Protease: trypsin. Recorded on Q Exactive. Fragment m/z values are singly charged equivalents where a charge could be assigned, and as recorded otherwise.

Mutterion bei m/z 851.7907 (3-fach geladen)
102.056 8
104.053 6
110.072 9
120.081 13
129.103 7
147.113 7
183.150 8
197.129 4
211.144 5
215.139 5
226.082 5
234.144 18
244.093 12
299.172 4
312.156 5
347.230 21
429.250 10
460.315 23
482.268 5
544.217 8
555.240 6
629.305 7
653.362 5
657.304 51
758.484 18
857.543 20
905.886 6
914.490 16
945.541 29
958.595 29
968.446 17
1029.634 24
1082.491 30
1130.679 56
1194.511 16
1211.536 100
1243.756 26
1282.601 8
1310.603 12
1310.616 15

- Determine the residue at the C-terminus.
  Lysine, K.

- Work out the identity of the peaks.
  m/z 147.113: y1
m/z 234.144: y2
m/z 347.230: y3
m/z 460.315: y4
m/z 758.484: y7
m/z 857.543: y8
m/z 958.595: y9
m/z 1029.634: y10
m/z 1130.679: y11
m/z 1243.756: y12
m/z 544.217: b5
m/z 657.304: b6
m/z 968.446: b9
m/z 1082.491: b10
m/z 1211.536: b11
m/z 1310.603: b12
m/z 129.103: y1-H2O
m/z 1194.511: b11-NH3
m/z 629.305: a6
m/z 183.150: internal IP-CO
m/z 197.129: internal IT-H2O
m/z 211.144: internal IP
m/z 215.139: internal IT
m/z 226.082: internal NE-H2O
m/z 244.093: internal NE
m/z 299.172: internal NAI
m/z 312.156: internal PDV
m/z 555.240: internal PDVNE
m/z 102.056: imm. E
m/z 104.053: imm. M
m/z 110.072: imm. H

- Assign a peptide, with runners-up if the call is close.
  MSSTHIPDVNEVITATVNAIILSK, probability 0.99

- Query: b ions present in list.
  b5, b6, b9, b10, b11 and b12.